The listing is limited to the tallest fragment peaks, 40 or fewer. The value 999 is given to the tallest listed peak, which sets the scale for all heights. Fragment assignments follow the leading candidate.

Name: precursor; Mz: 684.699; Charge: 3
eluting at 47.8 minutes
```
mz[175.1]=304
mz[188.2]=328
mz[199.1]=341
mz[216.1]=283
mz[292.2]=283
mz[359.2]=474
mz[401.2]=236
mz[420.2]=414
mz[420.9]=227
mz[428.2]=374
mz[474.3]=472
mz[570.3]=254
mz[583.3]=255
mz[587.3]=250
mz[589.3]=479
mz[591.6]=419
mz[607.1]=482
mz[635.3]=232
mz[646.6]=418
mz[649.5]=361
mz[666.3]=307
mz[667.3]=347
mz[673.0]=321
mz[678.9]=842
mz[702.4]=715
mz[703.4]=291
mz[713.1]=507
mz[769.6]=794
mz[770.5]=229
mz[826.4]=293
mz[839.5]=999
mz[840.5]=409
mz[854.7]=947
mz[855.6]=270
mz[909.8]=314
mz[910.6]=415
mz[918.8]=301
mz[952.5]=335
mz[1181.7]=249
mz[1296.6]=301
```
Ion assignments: y(1) = 175.1, a(2) = 188.2, b(2) = 216.1, y(3) = 359.2, b(4) = 401.2, y(7)++ = 420.2, y(4) = 474.3, y(15)+++ = 570.3, y(5) = 589.3, y(10)++ = 591.6, b(11)++ = 607.1, y(17)+++ = 646.6, b(12)-H2O++ = 666.3, y(6) = 702.4, y(6) M+1 = 703.4, y(12)++ = 713.1, y(13)++ = 769.6, y(14)++ = 826.4, y(7) = 839.5, y(7) M+1 = 840.5, y(15)++ = 854.7, y(16)++ = 918.8, y(8) = 952.5, y(10) = 1181.7, y(11) = 1296.6
Possible peptides:
- NTQGILKDTQIHLDDALR at M+1, 85%
- something else, 15%
Modified residues: none
Formula: C87H147N27O30
Order not shown by the fragments: T9-Q10, A16-L17

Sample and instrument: Sample organism: Homo sapiens. Sample details: material: skeletal muscle biopsy; clinical group: healthy (no neuromuscular disorder); extract: whole tissue protein lysate, tryptic digest. For digestion, trypsin was used. Precursors were fragmented using HCD; instrument: Orbitrap Fusion Lumos. Fragment masses are of low resolution, good to about 0.5 m/z.